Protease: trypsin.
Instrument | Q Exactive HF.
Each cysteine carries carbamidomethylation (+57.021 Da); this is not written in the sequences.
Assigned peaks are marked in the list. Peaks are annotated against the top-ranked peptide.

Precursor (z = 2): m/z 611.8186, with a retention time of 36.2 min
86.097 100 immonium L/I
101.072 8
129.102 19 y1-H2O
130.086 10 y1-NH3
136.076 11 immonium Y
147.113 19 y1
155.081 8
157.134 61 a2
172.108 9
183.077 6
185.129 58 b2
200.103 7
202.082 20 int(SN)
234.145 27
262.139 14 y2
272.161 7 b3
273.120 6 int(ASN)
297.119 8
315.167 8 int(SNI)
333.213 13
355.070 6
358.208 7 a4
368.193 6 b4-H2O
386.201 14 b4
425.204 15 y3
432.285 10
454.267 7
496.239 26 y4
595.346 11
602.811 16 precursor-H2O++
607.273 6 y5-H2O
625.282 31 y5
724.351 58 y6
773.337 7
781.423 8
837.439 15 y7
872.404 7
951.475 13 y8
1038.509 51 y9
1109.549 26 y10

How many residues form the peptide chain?
11 amino acid residues.

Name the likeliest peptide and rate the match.
IASNIVEAYDK
How sure: 99%

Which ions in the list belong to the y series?
y1, y2, y3, y4, y5, y6, y7, y8, y9 and y10.